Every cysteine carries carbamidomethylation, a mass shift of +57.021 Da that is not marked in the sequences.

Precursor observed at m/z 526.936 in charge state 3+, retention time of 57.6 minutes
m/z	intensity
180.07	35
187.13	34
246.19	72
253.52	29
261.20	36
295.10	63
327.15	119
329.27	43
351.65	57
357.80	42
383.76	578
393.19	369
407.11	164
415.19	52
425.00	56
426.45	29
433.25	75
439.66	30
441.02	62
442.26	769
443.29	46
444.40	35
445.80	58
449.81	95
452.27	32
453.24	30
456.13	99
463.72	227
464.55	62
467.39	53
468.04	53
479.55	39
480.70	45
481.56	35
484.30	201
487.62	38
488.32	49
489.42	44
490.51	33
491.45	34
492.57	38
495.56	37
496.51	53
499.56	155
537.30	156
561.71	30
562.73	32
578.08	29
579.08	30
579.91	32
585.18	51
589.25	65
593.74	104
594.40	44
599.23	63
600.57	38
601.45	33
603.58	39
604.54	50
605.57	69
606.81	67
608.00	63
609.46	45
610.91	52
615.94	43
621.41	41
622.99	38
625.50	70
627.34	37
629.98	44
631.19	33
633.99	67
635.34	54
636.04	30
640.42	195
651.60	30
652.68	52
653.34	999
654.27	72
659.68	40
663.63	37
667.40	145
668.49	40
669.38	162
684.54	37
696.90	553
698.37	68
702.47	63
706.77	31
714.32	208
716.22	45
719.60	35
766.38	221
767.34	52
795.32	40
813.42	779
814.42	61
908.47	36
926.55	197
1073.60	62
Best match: DALREEVLM[Oxidation]LM[Oxidation]AR (high)
Elemental formula: C65H115N19O22S2; Explained intensity: 55%; Bonds covered: 9 of 12; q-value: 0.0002; From protein: Small ribosomal subunit protein mS39 (Ptcd3, Q14C51); Position in protein: 525-537; Organism: Mus musculus; Measured neutral mass: 1577.786 Da; Order not fixed by the main ion series: D1-A2, A12-R13
Marked peaks: 246.19: y2 | 393.19: y3 | 653.34: y5 | 327.15: y5^2 | 766.38: y6 | 383.76: y6^2 | 433.25: y7^2 | 640.42: y10^2 | 696.90: y11^2 | 187.13: b2 | 456.13: b4 | 714.32: b6 | 813.42: b7 | 407.11: b7^2 | 926.55: b8 | 463.72: b8^2 | 1073.60: b9 | 537.30: b9^2 | 593.74: b10^2 | 667.40: b11^2 | 635.34: y5-18 | 654.27: y5 M+1 | 767.34: y6 M+1 | 814.42: b7 M+1

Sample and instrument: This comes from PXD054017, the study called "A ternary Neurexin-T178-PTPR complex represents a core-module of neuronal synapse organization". Species in the dataset: Mus musculus and Rattus norvegicus. Experimental condition: material: brain membrane fraction; treatment: affinity purification with anti-NRX1-3; method: Orbitrap Elite, CID top10. The peptides come from proteins digested with trypsin. The method of fragmentation was CID. Fragment m/z values are accurate only to about 0.5.